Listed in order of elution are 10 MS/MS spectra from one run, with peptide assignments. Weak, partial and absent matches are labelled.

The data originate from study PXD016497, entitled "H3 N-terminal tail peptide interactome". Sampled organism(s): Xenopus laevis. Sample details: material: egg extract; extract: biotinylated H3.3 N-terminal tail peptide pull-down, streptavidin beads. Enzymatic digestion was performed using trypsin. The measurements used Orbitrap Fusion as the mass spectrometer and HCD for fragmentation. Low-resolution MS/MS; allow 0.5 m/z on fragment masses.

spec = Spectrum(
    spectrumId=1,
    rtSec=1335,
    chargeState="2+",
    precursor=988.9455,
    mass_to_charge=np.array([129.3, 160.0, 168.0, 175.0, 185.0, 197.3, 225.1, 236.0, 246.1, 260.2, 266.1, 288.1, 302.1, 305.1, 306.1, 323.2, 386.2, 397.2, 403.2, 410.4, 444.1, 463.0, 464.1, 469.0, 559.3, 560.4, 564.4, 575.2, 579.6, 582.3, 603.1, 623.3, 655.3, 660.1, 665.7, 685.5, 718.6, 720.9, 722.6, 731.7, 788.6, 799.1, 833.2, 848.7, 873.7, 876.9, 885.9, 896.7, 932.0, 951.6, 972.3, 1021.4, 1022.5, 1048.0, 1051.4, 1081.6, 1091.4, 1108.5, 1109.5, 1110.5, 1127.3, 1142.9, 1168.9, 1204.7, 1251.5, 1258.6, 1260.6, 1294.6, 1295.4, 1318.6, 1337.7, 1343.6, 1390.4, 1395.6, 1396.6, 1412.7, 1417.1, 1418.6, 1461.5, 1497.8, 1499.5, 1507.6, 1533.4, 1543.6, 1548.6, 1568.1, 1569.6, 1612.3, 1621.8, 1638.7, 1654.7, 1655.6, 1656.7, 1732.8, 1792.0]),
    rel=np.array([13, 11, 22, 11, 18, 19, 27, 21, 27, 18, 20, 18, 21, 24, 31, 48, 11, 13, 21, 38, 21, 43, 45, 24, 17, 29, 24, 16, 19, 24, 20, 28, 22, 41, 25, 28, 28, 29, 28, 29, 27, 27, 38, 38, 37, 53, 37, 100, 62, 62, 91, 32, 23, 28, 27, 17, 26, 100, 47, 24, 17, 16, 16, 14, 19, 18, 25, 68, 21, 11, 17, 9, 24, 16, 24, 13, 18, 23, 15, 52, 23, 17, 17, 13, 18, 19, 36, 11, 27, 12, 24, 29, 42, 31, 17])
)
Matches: {"GQHFGIMESLC(+47.98)PPDIER": "tentative, 40%"}
Peak identities: y1 (175.0) | y11 (1337.7) | y13 (1507.6) | y14 (1654.7) | y15 (1792.0) | y15^2 (896.7) | b3 (323.2) | b11 (1251.5) | b2-18 (168.0) | b3-18 (305.1) | b3-17 (306.1) | b6-17 (623.3) | b14-17 (1543.6) | b15-18 (1655.6) | b15-17 (1656.7)

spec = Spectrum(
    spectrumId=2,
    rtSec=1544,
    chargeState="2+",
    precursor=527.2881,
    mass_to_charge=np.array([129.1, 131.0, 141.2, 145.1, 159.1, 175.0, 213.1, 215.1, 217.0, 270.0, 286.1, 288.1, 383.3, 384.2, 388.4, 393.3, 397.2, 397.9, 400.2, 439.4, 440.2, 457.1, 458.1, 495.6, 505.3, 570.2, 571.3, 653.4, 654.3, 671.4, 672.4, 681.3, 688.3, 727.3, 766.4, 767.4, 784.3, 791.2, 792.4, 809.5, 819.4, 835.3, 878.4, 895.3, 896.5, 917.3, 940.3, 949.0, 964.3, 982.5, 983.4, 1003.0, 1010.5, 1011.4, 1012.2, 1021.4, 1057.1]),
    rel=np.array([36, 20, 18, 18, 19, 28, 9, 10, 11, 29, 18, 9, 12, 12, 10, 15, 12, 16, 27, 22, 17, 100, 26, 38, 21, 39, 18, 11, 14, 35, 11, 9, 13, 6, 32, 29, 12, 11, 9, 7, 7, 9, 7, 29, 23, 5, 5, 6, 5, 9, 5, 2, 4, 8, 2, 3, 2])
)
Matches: {"ASE(-18.01)LTLGPQR": "tentative, 50%", "ASELT(-18.01)LGPQR": "doubtful, 25%"}
Peak identities (first sequence): y1 (175.0) | y3 (400.2) | y4 (457.1) | y5 (570.2) | y6 (671.4) | y7 (784.3) | y8 (895.3) | y9 (982.5) | b2 (159.1) | b3 (270.0) | b7 (654.3) | y7-18 (766.4) | y8-17 (878.4) | y9-18 (964.3) | a2 (131.0) | y2-17 or y5^2 (286.1) | y4 13C (458.1) | y5 13C (571.3) | y6 13C (672.4) | y9 13C (983.4)

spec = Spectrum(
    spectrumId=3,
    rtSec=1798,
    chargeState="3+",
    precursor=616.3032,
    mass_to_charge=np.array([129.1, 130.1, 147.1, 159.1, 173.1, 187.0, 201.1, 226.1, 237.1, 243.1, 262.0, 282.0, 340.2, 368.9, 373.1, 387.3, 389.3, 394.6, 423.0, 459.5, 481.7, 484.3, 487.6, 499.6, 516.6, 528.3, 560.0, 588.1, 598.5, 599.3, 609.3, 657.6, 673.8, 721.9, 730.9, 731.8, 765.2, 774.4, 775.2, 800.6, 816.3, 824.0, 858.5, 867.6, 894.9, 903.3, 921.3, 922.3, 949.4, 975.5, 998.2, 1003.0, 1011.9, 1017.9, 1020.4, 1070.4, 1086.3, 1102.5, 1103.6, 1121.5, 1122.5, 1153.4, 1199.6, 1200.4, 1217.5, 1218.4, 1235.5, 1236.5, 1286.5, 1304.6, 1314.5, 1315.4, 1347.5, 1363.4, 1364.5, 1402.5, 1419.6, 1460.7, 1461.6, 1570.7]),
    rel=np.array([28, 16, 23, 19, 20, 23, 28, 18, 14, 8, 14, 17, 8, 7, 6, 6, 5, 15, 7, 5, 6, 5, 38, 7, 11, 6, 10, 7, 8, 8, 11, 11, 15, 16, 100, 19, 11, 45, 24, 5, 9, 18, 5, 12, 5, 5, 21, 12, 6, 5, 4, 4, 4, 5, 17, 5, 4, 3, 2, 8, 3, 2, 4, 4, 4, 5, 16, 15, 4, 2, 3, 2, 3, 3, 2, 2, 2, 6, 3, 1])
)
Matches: {"LSVSPQNTVGVRCDEDK": "confident, 99%"}
Cleavages seen: 12 of 16
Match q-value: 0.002
Protein: Zona pellucida sperm-binding protein 3 (XELAEV_18019354mg, A0A974HUC6)
Peptide ends: one end was not made by the enzyme
Stretches of unproven order: G10-V11, R12-E15
Peak identities: y1 (147.1) | y2 (262.0) | y6 (765.2) | y8 (921.3) | y9 (1020.4) | y10 (1121.5) | y11 (1235.5) | y13 (1460.7) | y13^2 (730.9) | y13^3 (487.6) | y14^2 (774.4) | y14^3 (516.6) | y15^2 (824.0) | y16^2 (867.6) | b2 (201.1) | b4 (387.3) | b5 (484.3) | y1-18 (129.1) | y3-18 (373.1) | y8-18 (903.3) | y11-18 (1217.5) | y13-18^2 (721.9) | y16-18^2 (858.5) | a2 (173.1) | y11-18^2 or y5 (609.3) | y12-17^2 or y12-18^2 (673.8) | y8 13C (922.3) | y10 13C (1122.5) | y11 13C (1236.5) | y13 13C (1461.6)

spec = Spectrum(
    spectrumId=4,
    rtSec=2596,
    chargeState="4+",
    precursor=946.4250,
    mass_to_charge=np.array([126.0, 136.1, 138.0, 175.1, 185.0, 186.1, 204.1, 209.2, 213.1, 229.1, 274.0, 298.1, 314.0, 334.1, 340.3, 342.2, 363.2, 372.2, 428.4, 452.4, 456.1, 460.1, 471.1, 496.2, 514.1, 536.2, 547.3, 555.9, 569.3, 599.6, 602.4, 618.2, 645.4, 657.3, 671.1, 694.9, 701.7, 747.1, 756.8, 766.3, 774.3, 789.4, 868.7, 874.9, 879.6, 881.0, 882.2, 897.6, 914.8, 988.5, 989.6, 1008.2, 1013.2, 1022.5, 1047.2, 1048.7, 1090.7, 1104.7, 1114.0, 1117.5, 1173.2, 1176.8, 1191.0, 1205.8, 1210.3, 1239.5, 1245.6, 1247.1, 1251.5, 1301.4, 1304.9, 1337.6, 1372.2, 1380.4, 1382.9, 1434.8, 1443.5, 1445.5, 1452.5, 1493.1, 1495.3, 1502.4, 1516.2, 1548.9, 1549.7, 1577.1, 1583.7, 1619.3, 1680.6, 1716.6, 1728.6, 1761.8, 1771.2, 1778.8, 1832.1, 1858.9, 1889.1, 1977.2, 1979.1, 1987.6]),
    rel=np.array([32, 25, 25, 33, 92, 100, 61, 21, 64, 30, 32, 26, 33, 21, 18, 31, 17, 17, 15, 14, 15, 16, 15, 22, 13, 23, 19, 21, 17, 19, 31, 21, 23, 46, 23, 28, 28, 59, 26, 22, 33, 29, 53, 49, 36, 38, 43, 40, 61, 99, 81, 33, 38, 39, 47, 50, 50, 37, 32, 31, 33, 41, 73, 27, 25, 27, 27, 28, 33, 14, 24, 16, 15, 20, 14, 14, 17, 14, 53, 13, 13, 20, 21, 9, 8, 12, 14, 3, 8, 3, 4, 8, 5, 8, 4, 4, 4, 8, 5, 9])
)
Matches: {"LVMTTPHVPEPVHAENDHDDEQDEN(+0.98)NAEASAELK": "doubtful, 35%", "LVMTTPHVPEPVHAENDHDDEQDENN(+0.98)AEASAELK": "doubtful, 20%", "LVMTTPHVPEPVHAENDHDDEQ(+0.98)DENNAEASAELK": "doubtful, 15%", "LVMTTPHVPEPVHAEN(+0.98)DHDDEQDENNAEASAELK": "doubtful, 10%"}
Peak identities (first sequence): y4 (460.1) | y5 (547.3) | y6 (618.2) | y7 (747.1) | y10 (1047.2) | y14 (1548.9) | y16 (1778.8) | y21^2 (1173.2) | y26^2 (1452.5) | y27^2 (1502.4) | y29^2 (1619.3) | y32^3 (1191.0) | b2 (213.1) | b8 (879.6) | b28^2 (1583.7) | y3-17 (372.2) | y27-18^2 (1493.1) | a2 (185.0) | y14 13C (1549.7)

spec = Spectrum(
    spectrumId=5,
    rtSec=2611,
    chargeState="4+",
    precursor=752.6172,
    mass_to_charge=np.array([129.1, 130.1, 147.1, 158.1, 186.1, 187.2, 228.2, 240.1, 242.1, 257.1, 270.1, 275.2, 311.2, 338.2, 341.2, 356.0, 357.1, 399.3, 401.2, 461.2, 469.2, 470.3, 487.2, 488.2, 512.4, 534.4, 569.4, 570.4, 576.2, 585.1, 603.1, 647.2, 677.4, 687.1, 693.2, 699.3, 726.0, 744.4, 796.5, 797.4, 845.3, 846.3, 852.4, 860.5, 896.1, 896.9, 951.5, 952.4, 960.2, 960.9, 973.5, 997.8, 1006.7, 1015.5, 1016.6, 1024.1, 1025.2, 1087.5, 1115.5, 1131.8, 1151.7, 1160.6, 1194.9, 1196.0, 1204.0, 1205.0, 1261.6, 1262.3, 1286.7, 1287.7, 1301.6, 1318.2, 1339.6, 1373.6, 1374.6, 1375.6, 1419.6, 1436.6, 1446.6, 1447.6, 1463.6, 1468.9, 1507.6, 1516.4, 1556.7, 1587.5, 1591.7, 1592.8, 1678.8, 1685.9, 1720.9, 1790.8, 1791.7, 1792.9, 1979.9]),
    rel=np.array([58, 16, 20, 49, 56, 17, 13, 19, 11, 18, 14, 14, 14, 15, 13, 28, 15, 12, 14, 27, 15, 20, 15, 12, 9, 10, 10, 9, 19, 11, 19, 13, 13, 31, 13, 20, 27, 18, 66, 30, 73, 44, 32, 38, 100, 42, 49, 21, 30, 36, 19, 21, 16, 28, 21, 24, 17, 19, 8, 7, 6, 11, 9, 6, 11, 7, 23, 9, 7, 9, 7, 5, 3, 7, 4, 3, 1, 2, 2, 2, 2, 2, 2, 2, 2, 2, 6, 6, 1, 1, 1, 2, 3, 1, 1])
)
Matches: {"NASTINSGSQ(+0.98)QQAQSMSSIIKPGDDWKK": "tentative, 55%", "NASTIN(+0.98)SGSQQQAQSMSSIIKPGDDWKK": "doubtful, 10%", "N(+0.98)ASTINSGSQQQAQSMSSIIKPGDDWKK": "doubtful, 10%", "NASTINSGSQQ(+0.98)QAQSMSSIIKPGDDWKK": "doubtful, 5%"}
Protein: ATP-dependent RNA helicase ddx6 (ddx6, P54824)
Peak identities (first sequence): y1 (147.1) | y2 (275.2) | y3 (461.2) | y4 (576.2) | y7 (845.3) | y8 (973.5) | y11 (1286.7) | y12 (1373.6) | y12^2 (687.1) | y14 (1591.7) | y14^2 (796.5) | y15^2 (860.5) | y16 (1790.8) | y16^2 (896.1) | y17^2 (960.2) | y18^2 (1024.1) | y19^3 (726.0) | y20^2 (1131.8) | y21^2 (1160.6) | y22^2 (1204.0) | y23^2 (1261.6) | y27^2 (1447.6) | b2 (186.1) | b5 (487.2) | y1-18 (129.1) | y2-18 (257.1) | y21-18^2 (1151.7) | b4-18 (356.0) | b5-18 (469.2) | b5-17 (470.3) | b17-18^2 (852.4) | b18-17 (1791.7) | a2 (158.1) | y7 13C (846.3) | y12 13C (1374.6) | y14 13C (1592.8)

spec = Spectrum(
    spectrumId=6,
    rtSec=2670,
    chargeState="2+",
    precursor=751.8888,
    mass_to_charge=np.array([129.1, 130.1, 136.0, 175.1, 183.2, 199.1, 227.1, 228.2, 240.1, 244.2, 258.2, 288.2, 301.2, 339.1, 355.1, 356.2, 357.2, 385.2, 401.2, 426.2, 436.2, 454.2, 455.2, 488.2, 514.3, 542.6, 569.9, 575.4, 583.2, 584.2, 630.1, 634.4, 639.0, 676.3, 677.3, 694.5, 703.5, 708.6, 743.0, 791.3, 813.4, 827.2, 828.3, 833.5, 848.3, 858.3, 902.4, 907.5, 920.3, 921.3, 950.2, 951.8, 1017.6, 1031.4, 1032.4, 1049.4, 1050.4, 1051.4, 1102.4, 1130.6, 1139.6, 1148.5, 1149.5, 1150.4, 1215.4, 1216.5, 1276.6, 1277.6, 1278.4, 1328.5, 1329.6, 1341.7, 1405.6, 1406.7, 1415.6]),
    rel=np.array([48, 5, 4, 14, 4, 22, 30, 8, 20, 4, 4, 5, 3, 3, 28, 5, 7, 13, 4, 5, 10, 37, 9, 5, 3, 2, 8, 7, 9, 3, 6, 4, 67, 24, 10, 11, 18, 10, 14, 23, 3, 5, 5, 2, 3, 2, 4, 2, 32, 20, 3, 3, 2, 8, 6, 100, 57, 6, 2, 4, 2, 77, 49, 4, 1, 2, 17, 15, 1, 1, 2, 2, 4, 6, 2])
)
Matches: {"PEKVEEDTSSILR": "confident, 99%"}
Cleavages seen: 12 of 12
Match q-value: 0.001
Protein: Propionyl-CoA carboxylase alpha chain, mitochondrial (pcca.L, A0A1L8HH71)
Peptide ends: one end was not made by the enzyme
Stretches of unproven order: none
Peak identities: y1 (175.1) | y2 (288.2) | y3 (401.2) | y4 (488.2) | y5 (575.4) | y6 (676.3) | y7 (791.3) | y8 (920.3) | y9 (1049.4) | y10 (1148.5) | y11 (1276.6) | y11^2 (639.0) | y12 (1405.6) | y12^2 (703.5) | b2 (227.1) | b3 (355.1) | b4 (454.2) | b5 (583.2) | b7 (827.2) | b10 (1102.4) | b11 (1215.4) | b12 (1328.5) | y8-18 (902.4) | y9-18 (1031.4) | y12-18^2 (694.5) | b4-18 (436.2) | a2 (199.1) | a4 (426.2) | prec-18^2 (743.0) | b3 13C (356.2) | b4 13C (455.2) | b5 13C (584.2) | y6 13C (677.3) | y8 13C (921.3) | y9 13C (1050.4) | y10 13C (1149.5) | y11 13C (1277.6)

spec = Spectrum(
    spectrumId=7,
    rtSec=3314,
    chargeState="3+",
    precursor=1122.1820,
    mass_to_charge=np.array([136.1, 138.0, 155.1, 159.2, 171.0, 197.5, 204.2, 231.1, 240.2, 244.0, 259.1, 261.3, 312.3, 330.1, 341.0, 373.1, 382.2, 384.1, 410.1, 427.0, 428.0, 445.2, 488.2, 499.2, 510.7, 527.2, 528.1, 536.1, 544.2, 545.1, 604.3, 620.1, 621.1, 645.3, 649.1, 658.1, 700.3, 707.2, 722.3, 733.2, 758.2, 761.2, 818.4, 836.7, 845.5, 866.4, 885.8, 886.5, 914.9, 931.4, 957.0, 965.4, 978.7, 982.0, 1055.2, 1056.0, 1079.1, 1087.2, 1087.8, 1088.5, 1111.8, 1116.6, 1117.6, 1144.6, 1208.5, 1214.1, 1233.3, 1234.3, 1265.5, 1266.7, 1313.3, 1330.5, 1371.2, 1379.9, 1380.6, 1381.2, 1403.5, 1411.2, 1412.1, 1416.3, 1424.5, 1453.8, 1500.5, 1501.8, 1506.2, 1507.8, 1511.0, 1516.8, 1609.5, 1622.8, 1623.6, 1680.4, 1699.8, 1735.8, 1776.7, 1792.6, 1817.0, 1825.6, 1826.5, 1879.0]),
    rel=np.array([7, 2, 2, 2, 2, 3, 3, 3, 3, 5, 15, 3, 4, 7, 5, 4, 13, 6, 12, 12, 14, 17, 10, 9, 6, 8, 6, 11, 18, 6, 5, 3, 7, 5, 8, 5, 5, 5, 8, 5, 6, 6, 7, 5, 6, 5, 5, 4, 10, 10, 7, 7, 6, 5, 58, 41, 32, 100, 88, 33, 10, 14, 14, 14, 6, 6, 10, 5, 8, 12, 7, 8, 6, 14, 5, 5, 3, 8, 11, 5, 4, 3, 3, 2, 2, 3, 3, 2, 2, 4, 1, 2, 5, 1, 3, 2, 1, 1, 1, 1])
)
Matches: {"SGNADVYENEIPGGQYTNLHFQAHSM(+15.99)GLGNK": "leaning, 70%"}
Peak identities: y2 (261.3) | y5 (488.2) | y7 (722.3) | y20^2 (1087.2) | y25^2 (1411.2) | b3 (259.1) | b4 (330.1) | b5 (445.2) | b6 (544.2) | b7 (707.2) | b14 (1403.5) | b6-17 (527.2) | b8-18 (818.4) | a3 (231.1) | prec-18^3 (1116.6) | Imm-Y (136.1) | b6 13C (545.1)

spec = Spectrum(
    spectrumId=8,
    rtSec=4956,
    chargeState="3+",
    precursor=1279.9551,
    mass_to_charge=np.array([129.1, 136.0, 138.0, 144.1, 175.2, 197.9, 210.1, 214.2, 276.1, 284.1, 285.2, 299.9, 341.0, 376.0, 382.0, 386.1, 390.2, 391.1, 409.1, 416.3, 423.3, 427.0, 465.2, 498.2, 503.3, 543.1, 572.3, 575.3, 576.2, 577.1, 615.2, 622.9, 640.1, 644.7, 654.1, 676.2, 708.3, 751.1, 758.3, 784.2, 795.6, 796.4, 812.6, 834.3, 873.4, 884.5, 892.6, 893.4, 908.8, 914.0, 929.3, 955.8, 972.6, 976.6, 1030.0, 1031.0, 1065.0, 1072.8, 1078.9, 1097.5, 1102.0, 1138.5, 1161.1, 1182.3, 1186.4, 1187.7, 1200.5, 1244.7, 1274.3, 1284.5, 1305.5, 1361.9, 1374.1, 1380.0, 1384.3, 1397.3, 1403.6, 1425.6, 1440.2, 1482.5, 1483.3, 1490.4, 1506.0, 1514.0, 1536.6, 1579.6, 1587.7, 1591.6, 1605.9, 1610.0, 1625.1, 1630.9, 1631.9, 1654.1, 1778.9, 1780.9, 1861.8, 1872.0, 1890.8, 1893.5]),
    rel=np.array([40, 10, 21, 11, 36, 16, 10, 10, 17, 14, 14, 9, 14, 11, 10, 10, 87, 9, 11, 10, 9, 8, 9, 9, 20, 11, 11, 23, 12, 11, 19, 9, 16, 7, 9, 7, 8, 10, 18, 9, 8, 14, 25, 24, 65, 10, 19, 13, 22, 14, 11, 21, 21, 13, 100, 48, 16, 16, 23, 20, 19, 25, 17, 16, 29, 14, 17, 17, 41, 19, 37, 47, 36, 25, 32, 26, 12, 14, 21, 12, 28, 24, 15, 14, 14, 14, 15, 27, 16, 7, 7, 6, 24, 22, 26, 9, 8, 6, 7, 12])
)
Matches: {"YLPREVDPLVYNMSHEDPGSVSYSEIGGLSEQIR as its M+1 isotope": "leaning, 70%"}
Peak identities: y1 (175.2) | y3 (416.3) | y9 (972.6) | y12^2 (676.2) | y15 (1625.1) | y17 (1778.9) | y32^2 (1780.9) | y32^3 (1187.7) | b6 (758.3) | b7 (873.4) | b17^2 (1030.0) | b18^2 (1078.9) | b21^2 (1200.5) | Imm-Y (136.0)

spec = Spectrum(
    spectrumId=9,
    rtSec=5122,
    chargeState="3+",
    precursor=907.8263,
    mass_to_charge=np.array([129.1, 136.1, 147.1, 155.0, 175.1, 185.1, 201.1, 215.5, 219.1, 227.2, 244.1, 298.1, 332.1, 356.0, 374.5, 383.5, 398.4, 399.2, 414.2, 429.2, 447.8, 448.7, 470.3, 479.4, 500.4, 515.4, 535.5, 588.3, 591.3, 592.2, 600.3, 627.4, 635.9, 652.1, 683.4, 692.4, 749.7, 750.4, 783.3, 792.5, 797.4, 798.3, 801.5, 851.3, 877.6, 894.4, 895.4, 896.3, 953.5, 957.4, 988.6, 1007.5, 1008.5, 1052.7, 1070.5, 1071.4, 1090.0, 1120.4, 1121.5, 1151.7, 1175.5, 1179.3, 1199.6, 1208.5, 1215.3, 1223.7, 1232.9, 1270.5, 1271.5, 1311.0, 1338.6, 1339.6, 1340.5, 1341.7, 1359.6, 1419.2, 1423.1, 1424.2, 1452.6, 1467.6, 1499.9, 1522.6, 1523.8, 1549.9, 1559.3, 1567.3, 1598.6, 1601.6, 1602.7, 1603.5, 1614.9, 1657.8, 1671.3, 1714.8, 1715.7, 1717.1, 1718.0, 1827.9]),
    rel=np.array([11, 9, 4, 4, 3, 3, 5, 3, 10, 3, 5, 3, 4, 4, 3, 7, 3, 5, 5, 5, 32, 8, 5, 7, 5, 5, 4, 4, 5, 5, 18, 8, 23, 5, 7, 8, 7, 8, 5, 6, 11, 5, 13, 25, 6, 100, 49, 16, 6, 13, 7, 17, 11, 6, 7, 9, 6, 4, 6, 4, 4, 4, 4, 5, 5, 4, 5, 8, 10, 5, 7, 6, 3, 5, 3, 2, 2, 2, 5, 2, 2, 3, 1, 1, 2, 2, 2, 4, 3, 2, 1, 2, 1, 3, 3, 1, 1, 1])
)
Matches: {"KEGNASGVTLLEALDCIIPPQRPTAK": "confident, 99%"}
Cleavages seen: 11 of 25
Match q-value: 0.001
Protein: Elongation factor 1-alpha, oocyte form (eef1ao, P17507)
Stretches of unproven order: K1-N4, A5-L10, D15-C16, P20-A25
Peak identities: y1 (147.1) | y7 (797.4) | y8 (894.4) | y8^2 (447.8) | y9 (1007.5) | y12 (1338.6) | b4 (429.2) | b10 (957.4) | b11 (1070.5) | b12 (1199.6) | b12^2 (600.3) | b13 (1270.5) | b13^2 (635.9) | b14^2 (692.4) | b16 (1601.6) | b16^2 (801.5) | b17 (1714.8) | b18 (1827.9) | y1-18 (129.1) | y2-17 (201.1) | b3-17 (298.1) | y7 13C (798.3) | y8 13C (895.4) | y9 13C (1008.5) | y12 13C (1339.6) | b16 13C (1602.7) | b17 13C (1715.7)

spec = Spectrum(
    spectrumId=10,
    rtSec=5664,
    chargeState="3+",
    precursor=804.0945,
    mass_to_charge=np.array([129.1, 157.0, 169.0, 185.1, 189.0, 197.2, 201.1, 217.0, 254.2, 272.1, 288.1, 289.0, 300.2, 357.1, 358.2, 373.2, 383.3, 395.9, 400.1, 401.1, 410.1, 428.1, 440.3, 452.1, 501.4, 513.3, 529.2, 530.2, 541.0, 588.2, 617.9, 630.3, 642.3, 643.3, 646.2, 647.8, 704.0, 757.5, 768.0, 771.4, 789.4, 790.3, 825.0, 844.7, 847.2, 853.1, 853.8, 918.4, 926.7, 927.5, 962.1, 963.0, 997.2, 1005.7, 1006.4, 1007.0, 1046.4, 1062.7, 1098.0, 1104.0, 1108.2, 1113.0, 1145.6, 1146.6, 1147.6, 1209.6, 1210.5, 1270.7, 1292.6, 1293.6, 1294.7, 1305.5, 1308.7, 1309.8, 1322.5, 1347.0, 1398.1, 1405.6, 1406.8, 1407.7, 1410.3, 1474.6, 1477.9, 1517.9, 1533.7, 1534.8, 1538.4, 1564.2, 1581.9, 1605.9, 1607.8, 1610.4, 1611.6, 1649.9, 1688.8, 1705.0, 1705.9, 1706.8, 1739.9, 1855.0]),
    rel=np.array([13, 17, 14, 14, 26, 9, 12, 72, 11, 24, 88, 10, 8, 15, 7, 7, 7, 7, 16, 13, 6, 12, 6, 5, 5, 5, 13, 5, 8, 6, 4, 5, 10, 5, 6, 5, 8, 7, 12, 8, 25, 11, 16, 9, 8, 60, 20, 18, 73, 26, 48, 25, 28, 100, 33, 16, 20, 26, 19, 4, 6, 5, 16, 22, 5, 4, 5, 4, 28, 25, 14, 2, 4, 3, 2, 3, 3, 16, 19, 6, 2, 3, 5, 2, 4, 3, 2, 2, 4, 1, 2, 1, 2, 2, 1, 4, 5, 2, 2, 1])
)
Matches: {"SEALSAFGNGALFVEKFIEKPR": "confident, 99%"}
Cleavages seen: 16 of 21
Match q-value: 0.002
Peptide ends: one end was not made by the enzyme
Stretches of unproven order: S1-E2, G8-N9, G10-A11, E15-K16, P21-R22
Peak identities: y2 (272.1) | y3 (400.1) | y4 (529.2) | y5 (642.3) | y6 (789.4) | y8 (1046.4) | y9 (1145.6) | y10 (1292.6) | y11 (1405.6) | y13 (1533.7) | y15 (1705.0) | y15^2 (853.1) | y16^2 (926.7) | y17^2 (962.1) | y18^2 (1005.7) | y20^2 (1098.0) | b2 (217.0) | b3 (288.1) | b19^2 (1006.4) | y1-18 (157.0) | y2-18 (254.2) | y6-18 (771.4) | a2 (189.0) | b4^2 or y3^2 (201.1) | y4 13C (530.2) | y5 13C (643.3) | y6 13C (790.3) | y10 13C (1293.6) | y13 13C (1534.8) | y15 13C (1705.9)